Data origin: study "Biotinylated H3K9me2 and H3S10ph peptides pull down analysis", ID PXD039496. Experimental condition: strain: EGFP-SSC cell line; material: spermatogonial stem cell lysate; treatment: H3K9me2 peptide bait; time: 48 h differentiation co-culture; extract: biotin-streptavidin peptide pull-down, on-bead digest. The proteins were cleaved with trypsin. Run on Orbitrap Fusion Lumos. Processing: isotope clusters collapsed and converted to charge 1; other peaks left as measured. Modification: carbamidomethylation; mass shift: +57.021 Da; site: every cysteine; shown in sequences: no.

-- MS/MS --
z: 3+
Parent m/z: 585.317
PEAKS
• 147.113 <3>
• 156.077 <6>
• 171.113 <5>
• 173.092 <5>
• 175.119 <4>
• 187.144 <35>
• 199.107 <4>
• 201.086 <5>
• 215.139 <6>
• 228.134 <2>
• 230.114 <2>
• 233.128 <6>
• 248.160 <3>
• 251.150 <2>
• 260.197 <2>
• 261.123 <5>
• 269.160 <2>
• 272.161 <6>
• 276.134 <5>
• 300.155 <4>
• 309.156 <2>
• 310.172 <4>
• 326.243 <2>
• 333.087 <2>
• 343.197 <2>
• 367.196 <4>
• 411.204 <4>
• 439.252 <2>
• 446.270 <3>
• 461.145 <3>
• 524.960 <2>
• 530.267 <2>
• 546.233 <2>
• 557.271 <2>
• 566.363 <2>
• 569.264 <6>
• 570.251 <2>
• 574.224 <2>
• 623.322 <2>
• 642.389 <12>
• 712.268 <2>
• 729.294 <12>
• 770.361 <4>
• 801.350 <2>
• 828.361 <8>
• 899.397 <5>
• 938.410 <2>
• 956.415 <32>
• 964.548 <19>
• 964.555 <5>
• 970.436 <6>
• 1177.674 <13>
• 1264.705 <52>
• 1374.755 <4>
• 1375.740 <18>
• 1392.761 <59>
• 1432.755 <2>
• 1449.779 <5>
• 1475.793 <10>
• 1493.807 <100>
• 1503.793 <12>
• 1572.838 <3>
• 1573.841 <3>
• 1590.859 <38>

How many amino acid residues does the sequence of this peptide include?
It contains 16 residues.

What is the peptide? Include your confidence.
YPTQSGRPPQPVLASR
P(correct): 99%
Alternative assignments: n/a

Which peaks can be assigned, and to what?
- 171.113: int. PT-CO
- 175.119: y1
- 199.107: int. PT
- 230.114: int. TQ
- 233.128: a2
- 261.123: b2
- 272.161: int. LAS
- 446.270: y4
- 642.389: y6
- 964.555: y9
- 1177.674: y11
- 1264.705: y12
- 1374.755: y13-H2O
- 1375.740: y13-NH3
- 1392.761: y13
- 1475.793: y14-H2O
- 1493.807: y14
- 1572.838: y15-H2O
- 1573.841: y15-NH3
- 1590.859: y15